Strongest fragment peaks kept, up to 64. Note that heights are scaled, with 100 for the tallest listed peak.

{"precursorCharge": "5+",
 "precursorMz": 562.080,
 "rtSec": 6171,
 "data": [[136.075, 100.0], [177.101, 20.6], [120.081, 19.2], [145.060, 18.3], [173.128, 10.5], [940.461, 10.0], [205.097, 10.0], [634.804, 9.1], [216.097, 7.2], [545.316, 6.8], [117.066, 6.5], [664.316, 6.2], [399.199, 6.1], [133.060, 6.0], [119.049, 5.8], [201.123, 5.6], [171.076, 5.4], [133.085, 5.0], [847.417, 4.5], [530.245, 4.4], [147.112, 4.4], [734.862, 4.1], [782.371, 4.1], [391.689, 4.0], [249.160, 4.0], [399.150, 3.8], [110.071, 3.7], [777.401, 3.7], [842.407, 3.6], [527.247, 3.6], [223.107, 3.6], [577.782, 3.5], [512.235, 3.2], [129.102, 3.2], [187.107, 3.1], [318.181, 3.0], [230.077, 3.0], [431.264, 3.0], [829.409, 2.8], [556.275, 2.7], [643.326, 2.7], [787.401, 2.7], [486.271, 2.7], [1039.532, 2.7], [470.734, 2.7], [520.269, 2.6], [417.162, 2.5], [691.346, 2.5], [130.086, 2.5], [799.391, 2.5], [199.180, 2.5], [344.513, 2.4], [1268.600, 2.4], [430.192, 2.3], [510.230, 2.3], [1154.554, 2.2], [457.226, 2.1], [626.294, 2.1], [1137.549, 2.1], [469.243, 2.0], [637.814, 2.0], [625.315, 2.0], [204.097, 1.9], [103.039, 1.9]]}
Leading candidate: GFIIDDSVLYSGASLNDVYLHQHDK, 0.99
Modified residues: none
Elemental formula: C126H188N32O41
Monoisotopic mass: 2805.3610 Da
Matched intensity: 77%
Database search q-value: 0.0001
Protein: CDP-diacylglycerol--serine O-phosphatidyltransferase PssA (pssA, P23830)
Position in protein: 141-165
Order taken from the database: G1-F2, D5-V8, L9-Y10, S11-A13, H21-Q22, H23-D24
Labelled peaks:
136.08	immonium Y
177.10	a2
120.08	immonium F
145.06	int. SG
173.13	int. SL-CO
940.46	y7
205.10	b2
634.80	y10++
216.10	int. SGA
117.07	int. SG-CO
664.32	y5
399.20	y3
201.12	int. SL
847.42	b8
147.11	y1
734.86	y12++
110.07	immonium H
777.40	y6
842.41	y15++
577.78	y9++
129.10	y1-H2O
187.11	int. SV
318.18	b3
230.08	int. ND
431.26	b4
829.41	b8-H2O
1039.53	y8
470.73	y7++
520.27	y8++
417.16	int. DDSV
691.35	y11++
130.09	y1-NH3
1268.60	y10
430.19	int. SLND
510.23	y4-NH3
1154.55	y9
457.23	int. IIDD
626.29	y10-NH3++

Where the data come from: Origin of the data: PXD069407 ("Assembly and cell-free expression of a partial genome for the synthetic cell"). Experimental condition: material: cell-free expression reaction (PURE system); time: 16 h at 37 °C; extract: tryptic digest. Digestion: trypsin. Instrument | Q Exactive.